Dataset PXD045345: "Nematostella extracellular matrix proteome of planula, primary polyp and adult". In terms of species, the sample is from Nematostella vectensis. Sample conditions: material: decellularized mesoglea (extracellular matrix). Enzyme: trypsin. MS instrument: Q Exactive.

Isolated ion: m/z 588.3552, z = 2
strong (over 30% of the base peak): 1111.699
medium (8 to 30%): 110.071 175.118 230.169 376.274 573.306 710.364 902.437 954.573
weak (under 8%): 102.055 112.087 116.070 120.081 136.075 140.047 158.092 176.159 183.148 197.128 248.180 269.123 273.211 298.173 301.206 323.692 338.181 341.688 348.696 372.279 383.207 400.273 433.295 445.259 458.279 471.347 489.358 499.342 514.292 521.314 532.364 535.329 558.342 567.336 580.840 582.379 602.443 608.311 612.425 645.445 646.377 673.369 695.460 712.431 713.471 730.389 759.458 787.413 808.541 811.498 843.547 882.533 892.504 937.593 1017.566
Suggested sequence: [TMT6plex]-AVVM[Oxidation]LLER
Confidence in the match: good
Other contenders: none close
PTMs: a TMT 6/10/11-plex tag on the N-terminus and oxidation on M4; Chemical formula: C49[13C]4H95N12[15N]O14S; Mass error: +1.0 ppm; Explained intensity: 28%; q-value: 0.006; Source protein: Ribokinase (NEMVEDRAFT_v1g199933, A7RP08); Protein positions: 212-219; Organism: Nematostella vectensis; Order not fixed by the main ion series: L6-E7
Matched peaks: 102.055 -> Imm-E, 112.087 -> Imm-R-NH3, 158.092 -> y1-NH3, 175.118 -> y1, 230.169 -> intact tag, 273.211 -> a1, 301.206 -> b1, 372.279 -> a2, 400.273 -> b2, 471.347 -> a3, 499.342 -> b3, 582.379 -> b4-CH4SO, 646.377 -> b4, 695.460 -> b5-CH4SO, 712.431 -> y6-CH4SO, 759.458 -> b5, 808.541 -> b6-CH4SO, 811.498 -> y7-CH4SO, 937.593 -> b7-CH4SO